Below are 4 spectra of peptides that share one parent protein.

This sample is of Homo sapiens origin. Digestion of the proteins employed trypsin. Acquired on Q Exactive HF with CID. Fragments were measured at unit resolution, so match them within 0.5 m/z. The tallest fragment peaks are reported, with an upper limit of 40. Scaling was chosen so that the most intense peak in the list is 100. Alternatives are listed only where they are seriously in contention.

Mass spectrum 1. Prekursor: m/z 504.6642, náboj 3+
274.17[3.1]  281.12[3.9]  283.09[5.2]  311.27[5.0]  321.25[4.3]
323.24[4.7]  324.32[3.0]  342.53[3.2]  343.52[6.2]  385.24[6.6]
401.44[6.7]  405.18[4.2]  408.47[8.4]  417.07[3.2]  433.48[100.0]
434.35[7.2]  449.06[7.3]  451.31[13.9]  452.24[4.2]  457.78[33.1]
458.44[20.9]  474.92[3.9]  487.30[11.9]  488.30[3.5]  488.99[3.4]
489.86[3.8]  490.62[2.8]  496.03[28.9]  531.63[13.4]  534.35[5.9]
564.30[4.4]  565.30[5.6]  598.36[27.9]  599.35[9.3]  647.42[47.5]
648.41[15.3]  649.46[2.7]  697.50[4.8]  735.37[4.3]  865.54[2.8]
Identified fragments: y5++ 433.48 | b3 647.42 | b6++ 457.78 | y2 598.36 | b3 isotope 648.41 | y1 451.31 | b7++ 531.63 | y2 isotope 599.35 | b5++ 408.47 | b2 534.35 | y3 697.50 | y1 isotope 452.24 | y6++ 489.86 | y5 865.54
Likeliest peptide: TK[TMTpro]IPAVFK[TMTpro]
How sure: confident, 99%

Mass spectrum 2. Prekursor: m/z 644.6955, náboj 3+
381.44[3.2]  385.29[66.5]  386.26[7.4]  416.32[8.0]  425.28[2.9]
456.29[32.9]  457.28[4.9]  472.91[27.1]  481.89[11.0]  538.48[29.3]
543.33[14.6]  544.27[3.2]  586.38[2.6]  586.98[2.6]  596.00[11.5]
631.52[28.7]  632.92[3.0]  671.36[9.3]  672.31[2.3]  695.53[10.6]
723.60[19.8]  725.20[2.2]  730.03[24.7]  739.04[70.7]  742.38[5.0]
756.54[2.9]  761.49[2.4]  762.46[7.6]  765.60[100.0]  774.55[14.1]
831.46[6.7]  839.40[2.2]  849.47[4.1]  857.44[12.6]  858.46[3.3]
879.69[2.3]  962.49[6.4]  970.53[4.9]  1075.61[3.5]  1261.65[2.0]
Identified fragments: b13-H2O++ 765.60 | b12++ 739.04 | y3 385.29 | y4 456.29 | b8++ 538.48 | b10++ 631.52 | b12-H2O++ 730.03 | y5 543.33 | b13++ 774.55 | y8 857.44 | b9++ 596.00 | b7++ 481.89 | b11++ 695.53 | y6 671.36 | b5 762.46 | y3 isotope 386.26 | b6-H2O 831.46 | b7 962.49 | y7 742.38 | y4 isotope 457.28 | y9 970.53 | b6 849.47 | b8 1075.61 | y8 isotope 858.46 | y5 isotope 544.27 | b9-H2O++ 586.98 | y6 isotope 672.31 | b15++ 879.69 | y8-H2O 839.40 | b10 1261.65
Likeliest peptide: [TMTpro]-AASDISLLDAQSAPLR
How sure: confident, 99%

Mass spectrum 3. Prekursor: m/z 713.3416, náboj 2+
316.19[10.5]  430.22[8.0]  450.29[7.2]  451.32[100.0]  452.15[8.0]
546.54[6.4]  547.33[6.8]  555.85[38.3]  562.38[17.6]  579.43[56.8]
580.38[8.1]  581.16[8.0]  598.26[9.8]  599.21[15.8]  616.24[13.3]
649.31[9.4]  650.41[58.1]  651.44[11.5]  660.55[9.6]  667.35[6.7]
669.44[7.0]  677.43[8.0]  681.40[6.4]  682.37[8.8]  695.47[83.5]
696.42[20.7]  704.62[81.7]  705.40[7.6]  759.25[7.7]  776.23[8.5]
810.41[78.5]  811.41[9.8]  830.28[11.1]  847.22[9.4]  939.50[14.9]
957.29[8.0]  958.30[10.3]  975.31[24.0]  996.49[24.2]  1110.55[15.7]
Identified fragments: y1 451.32 | precursor-H2O++ 704.62 | y4 810.41 | y3 650.41 | y2 579.43 | y7++ 555.85 | y6 996.49 | b8 975.31 | y2-NH3 562.38 | b5-NH3 599.21 | y7 1110.55 | y5 939.50 | b5 616.24 | y3 isotope 651.44 | b7-NH3 830.28 | b2 316.19 | b8-NH3 958.30 | y4 isotope 811.41 | b5-H2O 598.26 | b7 847.22 | b6 776.23 | y2 isotope 580.38 | b8-H2O 957.29 | b3 430.22 | y1 isotope 452.15 | b6-NH3 759.25
Likeliest peptide: WENGEC[Carbamidomethyl]AQK[TMTpro]
How sure: confident, 99%

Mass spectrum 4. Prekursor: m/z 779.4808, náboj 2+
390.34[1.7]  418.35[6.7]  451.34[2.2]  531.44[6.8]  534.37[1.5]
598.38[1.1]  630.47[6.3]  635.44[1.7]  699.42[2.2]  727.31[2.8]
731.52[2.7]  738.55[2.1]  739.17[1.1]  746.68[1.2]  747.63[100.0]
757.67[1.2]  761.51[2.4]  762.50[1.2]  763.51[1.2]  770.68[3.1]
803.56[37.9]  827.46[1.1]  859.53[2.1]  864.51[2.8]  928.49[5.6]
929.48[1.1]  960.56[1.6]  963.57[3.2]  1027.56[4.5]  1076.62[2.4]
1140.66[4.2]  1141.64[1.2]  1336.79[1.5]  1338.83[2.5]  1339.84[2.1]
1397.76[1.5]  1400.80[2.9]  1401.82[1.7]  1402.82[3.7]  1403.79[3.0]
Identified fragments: b2 531.44 | b1 418.35 | b3 630.47 | y5 928.49 | y6 1027.56 | y7 1140.66 | precursor-H2O++ 770.68 | b4 731.52 | y1 451.34 | y3 699.42 | b5 859.53 | a1 390.34 | y7 isotope 1141.64 | y5 isotope 929.48 | y2 598.38
Likeliest peptide: [TMTpro]-LIVTQTM[Oxidation]K[TMTpro]
How sure: confident, 99%

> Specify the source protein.
Beta-lactoglobulin (LGB, P02754, Bos taurus).

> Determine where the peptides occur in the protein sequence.
LIVTQTMK (17-24), AASDISLLDAQSAPLR (41-56), WENGECAQK (77-85), TKIPAVFK (92-99).

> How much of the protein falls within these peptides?
The covered part amounts to 41 of 178 residues (23%).